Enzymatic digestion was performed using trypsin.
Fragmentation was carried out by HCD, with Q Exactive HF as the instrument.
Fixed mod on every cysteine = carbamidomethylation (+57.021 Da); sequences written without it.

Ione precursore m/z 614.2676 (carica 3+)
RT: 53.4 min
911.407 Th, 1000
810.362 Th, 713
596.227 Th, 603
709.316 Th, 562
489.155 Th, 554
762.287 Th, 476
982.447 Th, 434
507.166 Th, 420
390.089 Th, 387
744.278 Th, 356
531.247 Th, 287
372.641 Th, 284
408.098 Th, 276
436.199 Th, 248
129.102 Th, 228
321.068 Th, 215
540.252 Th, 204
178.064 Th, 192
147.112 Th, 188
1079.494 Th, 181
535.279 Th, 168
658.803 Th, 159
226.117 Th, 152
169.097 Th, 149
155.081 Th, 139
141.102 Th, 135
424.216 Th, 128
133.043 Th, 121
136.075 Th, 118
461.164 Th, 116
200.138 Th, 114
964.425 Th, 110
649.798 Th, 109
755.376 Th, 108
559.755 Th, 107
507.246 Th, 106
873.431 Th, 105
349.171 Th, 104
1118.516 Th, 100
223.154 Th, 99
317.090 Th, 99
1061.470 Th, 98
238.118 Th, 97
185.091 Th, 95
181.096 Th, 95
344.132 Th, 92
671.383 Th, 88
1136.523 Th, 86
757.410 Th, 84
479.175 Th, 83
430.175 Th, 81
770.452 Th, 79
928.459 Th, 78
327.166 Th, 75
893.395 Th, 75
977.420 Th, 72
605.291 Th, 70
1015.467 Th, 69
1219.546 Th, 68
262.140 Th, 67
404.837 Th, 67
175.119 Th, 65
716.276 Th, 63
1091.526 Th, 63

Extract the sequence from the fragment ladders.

The precursor appears at m/z 614.2676 with charge 3+; its neutral mass is 1839.781 Da.

Start at 19.018 (water plus a proton) and follow the y series from the C-terminus:
y1 147.112: +128.094 = K
y2 262.140: +115.028 = D
y3 349.171: +87.031 = S
y4 436.199: +87.028 = S
y5 596.227: +160.028 = C(+57.02)
y6 709.316: +113.089 = L/I
y7 810.362: +101.046 = T
y8 911.407: +101.045 = T
y9 982.447: +71.040 = A
y10 1079.494: +97.047 = P
y11 1136.523: +57.029 = G
Step from the final y ion to the whole peptide (MH+): 704.27 = an open gap

In the b series, reading runs from the N-terminus and begins at a proton (1.007):
b2 321.068: +320.061 = possibly C(+57.02) + C(+57.02)
b3 408.098: +87.030 = S
b4 507.166: +99.068 = V
b 762.287: +255.121 = an open gap

Between the cleavages of b 507.166 and y 1136.523, by the precursor mass: 198.11 = perhaps P + T (order unknown)

So far the sequence reads <320.061>SV<198.11>GPATTLCSSDK, with masses in place of the unread parts. Mass does not tell L from I, so L stands for either.

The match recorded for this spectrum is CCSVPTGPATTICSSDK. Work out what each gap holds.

- C[+57.0215]C[+57.0215]: calculated 320.061, observed 320.061
- PT: calculated 198.100, observed 198.11
Whole peptide: calculated 1839.780 Da, measured 1839.781.

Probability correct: 0.99
Fragment matches: 147.11 = y1+ | 262.14 = y2+ | 349.17 = y3+ | 436.20 = y4+ | 596.23 = y5+ | 709.32 = y6+ | 810.36 = y7+ | 911.41 = y8+ | 982.45 = y9+ | 1079.49 = y10+ | 540.25 = y10++ | 1136.52 = y11+ | 321.07 = b2+ | 408.10 = b3+ | 507.17 = b4+ | 762.29 = b7+ | 129.10 = y1-H2O+ | 893.40 = y8-H2O+ | 964.43 = y9-H2O+ | 531.25 = y10-H2O++ | 1118.52 = y11-H2O+ | 559.76 = y11-H2O++ | 1219.55 = y12-H2O+ | 658.80 = y13-H2O++ | 390.09 = b3-H2O+ | 489.16 = b4-H2O+ | 744.28 = b7-H2O+ | 133.04 = a1+ | 479.18 = a4+ | 141.10 = internal-PA-CO | 155.08 = internal-GP | 169.10 = internal-PA | 226.12 = internal-GPA | 327.17 = internal-TGPA | 424.22 = internal-PTGPA